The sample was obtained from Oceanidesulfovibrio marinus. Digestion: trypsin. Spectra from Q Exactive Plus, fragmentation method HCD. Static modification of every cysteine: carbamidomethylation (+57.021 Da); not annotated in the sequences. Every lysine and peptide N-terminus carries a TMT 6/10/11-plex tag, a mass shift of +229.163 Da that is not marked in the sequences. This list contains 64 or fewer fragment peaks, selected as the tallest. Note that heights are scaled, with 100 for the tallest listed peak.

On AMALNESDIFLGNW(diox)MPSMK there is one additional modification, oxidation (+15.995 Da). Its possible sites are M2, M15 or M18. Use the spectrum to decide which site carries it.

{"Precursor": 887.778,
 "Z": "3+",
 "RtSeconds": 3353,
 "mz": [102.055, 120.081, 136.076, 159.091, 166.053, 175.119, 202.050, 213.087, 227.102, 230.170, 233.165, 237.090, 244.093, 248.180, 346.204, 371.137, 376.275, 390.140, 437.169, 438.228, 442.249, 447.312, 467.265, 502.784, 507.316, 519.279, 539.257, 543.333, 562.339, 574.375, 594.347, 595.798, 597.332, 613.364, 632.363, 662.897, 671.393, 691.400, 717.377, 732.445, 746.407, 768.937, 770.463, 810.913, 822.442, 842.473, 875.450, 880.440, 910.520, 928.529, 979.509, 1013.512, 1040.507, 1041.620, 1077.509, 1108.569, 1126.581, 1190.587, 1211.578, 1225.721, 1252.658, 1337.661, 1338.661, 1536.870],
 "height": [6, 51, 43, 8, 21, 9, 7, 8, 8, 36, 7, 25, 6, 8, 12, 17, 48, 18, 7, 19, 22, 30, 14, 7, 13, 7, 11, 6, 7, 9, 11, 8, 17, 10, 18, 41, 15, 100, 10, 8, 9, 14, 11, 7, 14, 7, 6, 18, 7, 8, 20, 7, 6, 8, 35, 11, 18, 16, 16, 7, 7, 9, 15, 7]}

When tested against b4 at 632.363, b8 at 1077.509 and b9 at 1190.587, the placement at M2 holds and the placement at M15 does not. Looking at b4 at 632.363, y4 at 691.400 and b8 at 1077.509, the match is with M2, not with M18. M2 bears the modification, and the peptide is AM(ox)ALNESDIFLGNW(diox)MPSMK.

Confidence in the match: good, 90%
Assigned peaks: 691.400 [y4], 120.081 [immonium F], 376.275 [y1], 230.170 [tag ion], 1077.509 [b8], 390.140 [int GNW(diox)], 632.363 [b4], 1190.587 [b9], 1211.578 [y8], 822.442 [y5], 507.316 [y2], 346.204 [y4²⁺], 594.347 [y3], 746.407 [b5], 1337.661 [b10], 159.091 [immonium W], 1013.512 [b8-CH4SO], 519.279 [b3], 102.055 [immonium E], 875.450 [b6], 1040.507 [y6]